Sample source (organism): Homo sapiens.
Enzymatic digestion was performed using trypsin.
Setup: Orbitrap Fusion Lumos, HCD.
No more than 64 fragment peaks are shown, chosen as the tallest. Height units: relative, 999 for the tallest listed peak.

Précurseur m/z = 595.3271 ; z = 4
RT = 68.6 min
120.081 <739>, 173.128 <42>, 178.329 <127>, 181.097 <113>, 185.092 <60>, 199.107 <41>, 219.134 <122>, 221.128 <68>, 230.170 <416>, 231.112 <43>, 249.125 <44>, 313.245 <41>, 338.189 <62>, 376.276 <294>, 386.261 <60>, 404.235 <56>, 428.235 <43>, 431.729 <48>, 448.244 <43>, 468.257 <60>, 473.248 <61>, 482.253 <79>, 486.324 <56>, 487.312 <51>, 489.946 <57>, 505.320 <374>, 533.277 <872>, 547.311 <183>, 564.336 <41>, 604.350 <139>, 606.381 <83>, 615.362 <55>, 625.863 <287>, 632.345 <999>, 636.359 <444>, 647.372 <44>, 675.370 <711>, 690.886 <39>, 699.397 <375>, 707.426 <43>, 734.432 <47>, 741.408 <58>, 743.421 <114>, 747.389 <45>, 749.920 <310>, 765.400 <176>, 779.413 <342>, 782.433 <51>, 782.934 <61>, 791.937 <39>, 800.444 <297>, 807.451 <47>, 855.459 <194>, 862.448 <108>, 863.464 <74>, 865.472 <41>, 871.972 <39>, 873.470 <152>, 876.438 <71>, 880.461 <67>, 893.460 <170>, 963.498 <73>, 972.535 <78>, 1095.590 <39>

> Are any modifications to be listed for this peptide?
Yes. To report: a TMT 6/10/11-plex tag on the N-terminus, a TMT 6/10/11-plex tag on K9 and a TMT 6/10/11-plex tag on K14.

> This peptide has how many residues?
A total of 14 residues.

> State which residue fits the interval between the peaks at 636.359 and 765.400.
The gap amounts to 129.041; the matching residue is glutamate (E) at residue mass 129.043.

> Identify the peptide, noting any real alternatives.
(+229.16)-SSEVFTTFK(+229.16)QEMEK(+229.16) [99%]

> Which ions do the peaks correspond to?
y1 (376.276), y2 (505.320), y3 (636.359), y4 (765.400), y5 (893.460), y6²⁺ (625.863), y7²⁺ (699.397), y8²⁺ (749.920), y9²⁺ (800.444), b2 (404.235), b3 (533.277), b4 (632.345), b5 (779.413), b6 (880.461), b9²⁺ (743.421), b10²⁺ (807.451), b11²⁺ (871.972), y2-H2O (487.312), y4-H2O (747.389), y5-NH3 (876.438), y7-NH3²⁺ (690.886), y8-NH3²⁺ (741.408), y9-NH3²⁺ (791.937), y10-NH3²⁺ (865.472), b6-H2O (862.448), b7-H2O (963.498), b11-NH3²⁺ (863.464), a4 (604.350), internal FT-CO (221.128), internal FT-H2O (231.112), internal FT (249.125), internal K(+229.16)Q (486.324), internal TFK(+229.16) (606.381), internal K(+229.16)QE (615.362), internal TTFK(+229.16) (707.426), imm(F) (120.081), tag ion (230.170)

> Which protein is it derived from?
Alpha-taxilin (TXLNA, P40222), residues 404 to 417.

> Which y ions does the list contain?
y1, y2, y3, y4, y5, y6, y7, y8 and y9.